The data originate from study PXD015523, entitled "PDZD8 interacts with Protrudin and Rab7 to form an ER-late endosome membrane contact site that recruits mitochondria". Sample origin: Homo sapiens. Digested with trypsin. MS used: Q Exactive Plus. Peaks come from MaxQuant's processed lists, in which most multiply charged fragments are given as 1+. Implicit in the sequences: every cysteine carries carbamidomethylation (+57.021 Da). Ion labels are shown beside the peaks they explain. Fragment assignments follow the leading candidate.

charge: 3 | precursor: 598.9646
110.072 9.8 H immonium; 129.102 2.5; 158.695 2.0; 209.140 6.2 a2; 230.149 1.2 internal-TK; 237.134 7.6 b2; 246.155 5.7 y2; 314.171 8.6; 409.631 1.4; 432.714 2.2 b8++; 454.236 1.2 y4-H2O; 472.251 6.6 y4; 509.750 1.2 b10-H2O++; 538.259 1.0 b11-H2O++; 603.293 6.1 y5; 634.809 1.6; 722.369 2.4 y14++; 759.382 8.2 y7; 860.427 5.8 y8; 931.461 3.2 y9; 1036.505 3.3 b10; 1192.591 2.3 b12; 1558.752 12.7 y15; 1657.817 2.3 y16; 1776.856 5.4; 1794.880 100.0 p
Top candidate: HVDTKGPEATGVMPEAR
P(correct): 99%
Mods: none | Formula: C75H123N23O26S | Precursor mass error: -0.6 ppm | Protein match: EH domain-binding protein 1-like protein 1 (EHBP1L1, Q8N3D4) | Taxon: Homo sapiens | Stretches of unproven order: T4-E8, G11-V12, P14-E15, A16-R17